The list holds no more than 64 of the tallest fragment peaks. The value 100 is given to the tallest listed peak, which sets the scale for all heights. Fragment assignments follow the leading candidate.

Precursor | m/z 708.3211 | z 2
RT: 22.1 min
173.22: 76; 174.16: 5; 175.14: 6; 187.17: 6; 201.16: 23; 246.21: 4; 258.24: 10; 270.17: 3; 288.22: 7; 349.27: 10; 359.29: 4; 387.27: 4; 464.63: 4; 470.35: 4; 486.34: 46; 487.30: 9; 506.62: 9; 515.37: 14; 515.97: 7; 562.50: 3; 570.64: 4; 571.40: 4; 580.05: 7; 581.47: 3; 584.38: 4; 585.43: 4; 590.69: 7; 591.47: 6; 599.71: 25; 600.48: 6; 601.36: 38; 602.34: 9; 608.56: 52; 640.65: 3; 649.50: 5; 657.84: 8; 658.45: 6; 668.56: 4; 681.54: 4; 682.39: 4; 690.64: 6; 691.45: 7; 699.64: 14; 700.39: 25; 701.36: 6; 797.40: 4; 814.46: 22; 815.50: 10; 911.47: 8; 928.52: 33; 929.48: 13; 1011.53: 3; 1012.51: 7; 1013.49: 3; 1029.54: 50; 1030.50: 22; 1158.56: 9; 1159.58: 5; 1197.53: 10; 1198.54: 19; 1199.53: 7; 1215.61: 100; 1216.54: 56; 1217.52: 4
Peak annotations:
a2	173.22
y1	175.14
b2	201.16
y2	246.21
b3	258.24
y3	349.27
a4	359.29
b4	387.27
b5-H2O	470.35
y4	486.34
y4 M+1	487.30
y9++	515.37
b6-NH3	585.43
y5	601.36
y11++	608.56
y12++	657.84
p-H2O++	699.64
y6	700.39
y6 M+1	701.36
y7	814.46
b8	815.50
y8-NH3	911.47
y8	928.52
y8 M+1	929.48
y9-H2O	1011.53
y9-NH3	1012.51
y9-NH3 M+1	1013.49
y9	1029.54
y9 M+1	1030.50
y10	1158.56
y10 M+1	1159.58
y11-H2O	1197.53
y11-NH3	1198.54
y11-NH3 M+1	1199.53
y11	1215.61
y11 M+1	1216.54
Sequence: TVGETNNVDHCAR, 0.99
Mods: none; Molecular formula: C55H90N20O22S; Error: +1.2 ppm; Share of listed intensity explained: 82%; Bonds covered: 12 of 12; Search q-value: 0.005; Precursor neutral mass: 1414.628 Da; Residues the ladder does not order: none

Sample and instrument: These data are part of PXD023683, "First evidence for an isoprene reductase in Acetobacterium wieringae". Sample details: organism: enrichment culture (Acetobacterium wieringae and Comamonas sp.); material: cells; medium: H2/bicarbonate minimal medium; treatment: isoprene; time: 10 days. Enzymatic digestion was performed using trypsin. The mass spectrometer used was Orbitrap Fusion Lumos, with HCD as the fragmentation method. MS2 resolution: low (0.5 m/z tolerance).